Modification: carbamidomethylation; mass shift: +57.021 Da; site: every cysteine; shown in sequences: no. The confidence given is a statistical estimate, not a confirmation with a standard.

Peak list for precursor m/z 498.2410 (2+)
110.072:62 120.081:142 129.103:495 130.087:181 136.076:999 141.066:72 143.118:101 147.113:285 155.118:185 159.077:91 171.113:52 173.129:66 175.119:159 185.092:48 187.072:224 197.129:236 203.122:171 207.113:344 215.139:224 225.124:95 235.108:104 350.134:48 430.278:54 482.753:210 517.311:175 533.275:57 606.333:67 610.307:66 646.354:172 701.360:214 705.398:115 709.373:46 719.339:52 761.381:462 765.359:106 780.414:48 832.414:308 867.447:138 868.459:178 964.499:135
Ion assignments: 175.119: y1 +R, 430.278: y4 +AAL, 517.311: y5 +S, 646.354: y6 +E, 761.381: y7 +D, 832.414: y8 +A, 235.108: b2 +YA, 350.134: b3 +D, 207.113: a2, 141.066: int(SA-H2O), 159.077: int(SA), 187.072: int(AD), 136.076: Y immonium
Sequences that fit:
1) YADESAALR (0.90)
Formula: C42H66N12O16; Calculated mass: 994.4720 Da; Share of listed intensity explained: 46%; Neutral mass: 994.467 Da; Residues the ladder does not order: A6-L8

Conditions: Organism(s): Bombyx mori. Sample details: material: whole animal; time: pupa, day 3 post-pupation; stage: pupa. Proteins were proteolysed with trypsin. Which instrument and fragmentation? Orbitrap Exploris 480 and HCD.